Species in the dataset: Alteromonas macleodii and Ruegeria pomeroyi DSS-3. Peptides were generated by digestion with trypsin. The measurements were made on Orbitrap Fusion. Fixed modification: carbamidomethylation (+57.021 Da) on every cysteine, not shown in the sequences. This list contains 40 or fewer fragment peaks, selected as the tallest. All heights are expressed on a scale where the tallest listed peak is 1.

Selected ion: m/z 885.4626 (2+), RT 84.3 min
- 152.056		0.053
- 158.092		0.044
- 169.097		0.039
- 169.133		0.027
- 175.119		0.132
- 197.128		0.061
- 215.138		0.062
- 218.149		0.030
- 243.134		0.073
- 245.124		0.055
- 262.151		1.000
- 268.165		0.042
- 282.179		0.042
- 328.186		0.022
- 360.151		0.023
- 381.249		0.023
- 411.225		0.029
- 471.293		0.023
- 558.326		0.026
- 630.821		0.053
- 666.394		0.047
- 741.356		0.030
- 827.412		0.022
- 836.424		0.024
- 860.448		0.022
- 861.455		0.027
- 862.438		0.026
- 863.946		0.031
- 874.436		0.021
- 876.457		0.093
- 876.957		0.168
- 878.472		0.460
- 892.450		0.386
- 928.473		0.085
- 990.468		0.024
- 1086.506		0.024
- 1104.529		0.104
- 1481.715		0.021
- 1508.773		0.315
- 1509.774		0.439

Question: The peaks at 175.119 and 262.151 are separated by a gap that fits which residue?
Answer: Observed 87.032, residue mass 87.032, matched to serine (S).

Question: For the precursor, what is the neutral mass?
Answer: Applying (m/z − 1.00728) × 2 yields 1768.911 Da.

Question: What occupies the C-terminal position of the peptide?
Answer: R (arginine).

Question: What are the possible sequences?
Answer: VPALERPDGPTLFDSR, confident, 99%

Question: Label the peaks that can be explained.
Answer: 158.092 = y1-NH3, 169.097 = int(PA), 169.133 = a2, 175.119 = y1, 197.128 = b2, 215.138 = int(TL), 243.134 = int(LE), 245.124 = y2-NH3, 262.151 = y2, 268.165 = b3, 282.179 = int(PAL), 360.151 = y3-NH3, 381.249 = b4, 411.225 = int(PALE), 630.821 = y11++, 666.394 = b6, 827.412 = y15-NH3++, 874.436 = y8-H2O, 876.457 = p-H2O++, 876.957 = p-NH3++, 878.472 = b8, 892.450 = y8, 1104.529 = y10, 1508.773 = b14, 1509.774 = b14 M+1